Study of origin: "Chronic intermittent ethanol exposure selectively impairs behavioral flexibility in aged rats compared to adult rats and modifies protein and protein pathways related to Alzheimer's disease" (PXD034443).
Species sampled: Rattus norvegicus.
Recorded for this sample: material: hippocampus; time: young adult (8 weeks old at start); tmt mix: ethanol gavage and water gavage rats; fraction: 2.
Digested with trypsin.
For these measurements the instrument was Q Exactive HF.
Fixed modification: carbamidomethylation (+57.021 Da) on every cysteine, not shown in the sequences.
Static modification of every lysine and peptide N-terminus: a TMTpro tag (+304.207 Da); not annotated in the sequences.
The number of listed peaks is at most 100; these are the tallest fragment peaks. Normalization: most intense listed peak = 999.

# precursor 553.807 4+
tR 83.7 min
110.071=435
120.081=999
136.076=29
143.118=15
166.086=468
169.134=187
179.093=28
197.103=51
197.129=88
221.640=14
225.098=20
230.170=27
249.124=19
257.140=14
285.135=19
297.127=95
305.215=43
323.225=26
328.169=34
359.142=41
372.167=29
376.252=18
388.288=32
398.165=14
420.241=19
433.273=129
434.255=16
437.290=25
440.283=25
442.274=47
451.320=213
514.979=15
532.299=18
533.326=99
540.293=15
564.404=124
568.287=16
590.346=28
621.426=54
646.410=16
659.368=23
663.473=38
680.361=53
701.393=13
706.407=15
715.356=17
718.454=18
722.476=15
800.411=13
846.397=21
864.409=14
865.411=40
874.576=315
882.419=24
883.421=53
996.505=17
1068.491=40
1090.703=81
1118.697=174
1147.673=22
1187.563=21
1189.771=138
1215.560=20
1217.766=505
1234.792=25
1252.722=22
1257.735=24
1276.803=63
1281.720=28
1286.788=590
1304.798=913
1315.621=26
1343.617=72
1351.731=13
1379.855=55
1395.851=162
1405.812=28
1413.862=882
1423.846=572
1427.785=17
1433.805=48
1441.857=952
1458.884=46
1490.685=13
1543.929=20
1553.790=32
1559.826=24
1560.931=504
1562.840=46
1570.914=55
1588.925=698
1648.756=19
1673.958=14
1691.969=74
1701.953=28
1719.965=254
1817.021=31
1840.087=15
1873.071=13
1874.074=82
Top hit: HKPFVSHFMPVMF, probability 99%
Modifications: only the fixed ones
Molecular formula: C94[13C]14H160N20[15N]4O21S2
Calculated monoisotopic mass: 2211.1982 Da
Intensity explained: 80%
Bonds covered: 11 of 12
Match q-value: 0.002
Neutral mass: 2211.199 Da
Peptide ends: one end was not made by the enzyme
Stretches of unproven order: P3-F4
What each peak is: 110.071 imm(H), 120.081 imm(F), 166.086 y1, 169.134 internal PV-CO, 197.103 internal SH-CO, 197.129 internal PV, 221.640 b1^2, 225.098 internal SH, 257.140 internal HF-CO, 285.135 internal HF, 297.127 y2, 305.215 intact tag, 328.169 internal MPV, 372.167 internal SHF, 442.274 b1, 568.287 internal PFVSH, 715.356 internal PFVSHF, 874.576 b2, 1090.703 a4, 1118.697 b4, 1189.771 a5, 1217.766 b5, 1276.803 a6, 1286.788 b6-H2O, 1304.798 b6, 1413.862 a7, 1423.846 b7-H2O, 1441.857 b7, 1560.931 a8, 1570.914 b8-H2O, 1588.925 b8, 1691.969 a9, 1701.953 b9-H2O, 1719.965 b9, 1817.021 b10